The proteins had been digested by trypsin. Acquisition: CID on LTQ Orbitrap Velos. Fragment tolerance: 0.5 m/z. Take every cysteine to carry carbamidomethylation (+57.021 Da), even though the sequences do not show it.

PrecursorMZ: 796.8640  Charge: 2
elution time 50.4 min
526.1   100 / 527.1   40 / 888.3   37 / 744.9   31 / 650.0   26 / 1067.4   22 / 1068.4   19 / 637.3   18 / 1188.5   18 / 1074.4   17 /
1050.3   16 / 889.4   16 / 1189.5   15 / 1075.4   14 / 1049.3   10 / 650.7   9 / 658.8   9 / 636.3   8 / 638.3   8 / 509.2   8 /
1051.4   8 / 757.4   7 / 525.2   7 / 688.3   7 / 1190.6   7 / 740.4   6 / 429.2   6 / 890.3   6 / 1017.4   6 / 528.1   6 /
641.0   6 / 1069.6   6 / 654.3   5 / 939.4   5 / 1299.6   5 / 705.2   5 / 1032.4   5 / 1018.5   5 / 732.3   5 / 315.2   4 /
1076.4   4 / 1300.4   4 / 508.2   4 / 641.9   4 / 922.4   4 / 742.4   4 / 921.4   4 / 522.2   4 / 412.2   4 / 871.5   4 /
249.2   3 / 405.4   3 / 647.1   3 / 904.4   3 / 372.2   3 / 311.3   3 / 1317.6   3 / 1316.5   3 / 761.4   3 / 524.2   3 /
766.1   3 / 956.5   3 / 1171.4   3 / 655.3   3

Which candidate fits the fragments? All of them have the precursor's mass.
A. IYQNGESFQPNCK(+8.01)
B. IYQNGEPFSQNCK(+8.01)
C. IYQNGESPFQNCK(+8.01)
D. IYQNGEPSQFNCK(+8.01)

It is A, IYQNGESFQPNCK(+8.01). In terms of matched b and y ions, the counts are 16 for A, 12 for B, 13 for C and 13 for D.

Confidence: near certain
Peak assignments: 526.1 is y4, 527.1 is y4 isotope, 888.3 is y7, 650.0 is y11-H2O²⁺, 1067.4 is b9, 1068.4 is b9 isotope, 637.3 is y5-NH3, 1188.5 is y10, 1074.4 is y9, 1050.3 is b9-NH3, 889.4 is y7 isotope, 1189.5 is y10 isotope, 1075.4 is y9 isotope, 1049.3 is b9-H2O, 658.8 is y11²⁺, 636.3 is y5-H2O, 638.3 is y5-NH3 isotope, 1051.4 is b9-NH3 isotope, 688.3 is b6-NH3, 740.4 is y12²⁺, 429.2 is y3, 1017.4 is y8, 654.3 is y5, 939.4 is b8, 705.2 is b6, 1018.5 is y8 isotope, 315.2 is y2, 508.2 is y4-H2O, 922.4 is b8-NH3, 921.4 is b8-H2O, 412.2 is y3-NH3, 249.2 is a2, 1317.6 is y11 isotope, 1316.5 is y11, 1171.4 is y10-NH3, 655.3 is y5 isotope